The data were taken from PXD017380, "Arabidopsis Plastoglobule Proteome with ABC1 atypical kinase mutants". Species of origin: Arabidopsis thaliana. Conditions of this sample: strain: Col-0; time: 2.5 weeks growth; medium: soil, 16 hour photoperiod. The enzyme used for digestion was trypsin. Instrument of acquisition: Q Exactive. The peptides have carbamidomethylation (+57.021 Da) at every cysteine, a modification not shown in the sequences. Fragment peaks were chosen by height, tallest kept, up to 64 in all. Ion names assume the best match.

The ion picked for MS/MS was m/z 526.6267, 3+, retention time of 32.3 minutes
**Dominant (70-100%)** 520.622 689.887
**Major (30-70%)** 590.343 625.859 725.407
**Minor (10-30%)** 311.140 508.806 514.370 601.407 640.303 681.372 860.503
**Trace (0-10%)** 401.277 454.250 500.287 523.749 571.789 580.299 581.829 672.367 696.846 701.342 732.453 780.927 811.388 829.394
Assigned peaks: 514.370 is y4; 601.407 is y5; 732.453 is y6; 860.503 is y7; 508.806 is y8^2+; 590.343 is y9^2+; 625.859 is y10^2+; 689.887 is y11^2+; 725.407 is y12^2+; 500.287 is y8-17^2+; 581.829 is y9-17^2+; 681.372 is y11-17^2+; 311.140 is b3-17; 701.342 is b6-17; 829.394 is b7-17; 523.749 is b9-18^2+; 580.299 is b10-18^2+; 520.622 is prec-18^3+
Peptide candidates:
* QAQAYRQMSLLLR: 0.99
Elemental formula: C68H116N22O19S; Error: +4.7 ppm; Intensity explained: 89%; Backbone bonds with an ion: 9 of 12; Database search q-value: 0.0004; Observed mass: 1576.858 Da